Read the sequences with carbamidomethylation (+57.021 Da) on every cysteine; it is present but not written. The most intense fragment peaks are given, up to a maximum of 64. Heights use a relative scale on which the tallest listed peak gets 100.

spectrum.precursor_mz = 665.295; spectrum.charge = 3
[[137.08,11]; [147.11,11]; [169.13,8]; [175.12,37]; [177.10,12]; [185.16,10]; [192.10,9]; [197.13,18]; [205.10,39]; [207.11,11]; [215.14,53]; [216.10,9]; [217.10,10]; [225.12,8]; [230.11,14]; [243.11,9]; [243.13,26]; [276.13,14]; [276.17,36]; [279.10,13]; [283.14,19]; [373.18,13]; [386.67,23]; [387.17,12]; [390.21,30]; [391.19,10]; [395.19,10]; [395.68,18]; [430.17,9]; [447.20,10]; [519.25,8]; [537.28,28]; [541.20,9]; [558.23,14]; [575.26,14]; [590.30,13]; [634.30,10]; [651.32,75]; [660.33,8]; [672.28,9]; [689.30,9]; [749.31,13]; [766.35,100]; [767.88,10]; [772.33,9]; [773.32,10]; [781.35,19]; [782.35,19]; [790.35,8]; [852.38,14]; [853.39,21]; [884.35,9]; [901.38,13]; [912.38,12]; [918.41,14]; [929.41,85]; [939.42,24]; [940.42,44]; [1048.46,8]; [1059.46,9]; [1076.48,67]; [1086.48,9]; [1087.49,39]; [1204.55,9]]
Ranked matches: {"FGAGNQNTQFYDNFNTR": 0.99}
Modified residues: none
Share of listed intensity explained: 58%
Backbone bonds with an ion: 14 of 16
From protein: DUF1302 domain-containing protein (MXAN_2659, Q1D8Z5)
Location: 54-70
Species: Myxococcus xanthus
Order not fixed by the main ion series: F1-G2, G4-N5
Ion assignments:
y6	766.35
y7	929.41
y5	651.32
y8	1076.48
b2	205.10
y1	175.12
y2	276.17
y3	390.21
y4	537.28
b3	276.13
b6-NH3	558.23
b6	575.26
b9	918.41
int TQ	230.11
y3-NH3	373.18
b9-NH3	901.38
int YD	279.10
a2	177.10
y7-NH3	912.38
b5	447.20
y5-NH3	634.30
b8-NH3	773.32
b5-NH3	430.17
b7-NH3	672.28
y8-NH3	1059.46
y9	1204.55
b8-H2O	772.33
int NQ	243.11
b7	689.30
int NT	216.10
b8	790.35

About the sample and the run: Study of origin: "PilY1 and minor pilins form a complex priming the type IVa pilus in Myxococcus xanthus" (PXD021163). This sample is of Myxococcus xanthus DK 1622 origin. The study asks how PilY1 and four minor pilins contribute to type IVa pilus extension in Myxococcus xanthus. Label-free proteomics was used on whole-cell extracts of cells grown on CTT agar and on pull-downs of tagged PilY1.3 or PilW3 against tagged GFP controls, to find interaction partners within the pilus machine. The sample: strain: DK1622 derivative. Digestion: trypsin. MS used: Q Exactive.